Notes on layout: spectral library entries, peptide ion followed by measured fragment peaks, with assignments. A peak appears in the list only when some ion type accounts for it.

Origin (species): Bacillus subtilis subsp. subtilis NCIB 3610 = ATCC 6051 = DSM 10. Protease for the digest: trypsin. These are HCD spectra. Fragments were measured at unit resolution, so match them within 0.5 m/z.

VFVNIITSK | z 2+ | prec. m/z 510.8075
219.2 (1.000)[a2]  234.2 (0.105)[y2]  247.1 (0.587)[b2]  318.1 (0.090)[a3 or y3-NH3]  335.2 (0.331)[y3]  442.2 (0.059)[b4-H2O]
448.2 (0.240)[y4]  460.2 (0.074)[b4]  461.3 (0.084)[y8²⁺]  561.2 (0.153)[y5]  573.2 (0.079)[b5]  675.3 (0.436)[y6]
676.3 (0.117)[y6+i]  774.4 (0.903)[y7]  775.4 (0.261)[y7+i]  921.5 (0.248)[y8]  922.5 (0.103)[y8+i]
Assignment confidence: 0.99

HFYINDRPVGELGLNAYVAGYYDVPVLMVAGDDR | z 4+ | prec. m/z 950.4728
285.1 (0.265)[b2]  290.2 (0.285)[y2]  462.2 (0.251)[y4]  533.2 (0.285)[y5]  536.9 (0.385)[y10²⁺]  750.0 (0.162)[b13²⁺]
763.3 (0.265)[y7]  790.2 (0.116)[b6]  863.6 (0.223)[b15²⁺]  876.3 (0.184)[y8]  898.8 (0.618)[b16²⁺]  980.9 (0.501)[b17²⁺]
1029.9 (0.175)[b18²⁺]  1066.0 (0.134)[b19²⁺]  1072.5 (1.000)[y10]  1073.5 (0.669)[y10+i]  1094.6 (0.510)[y20²⁺]
Assignment confidence: 0.99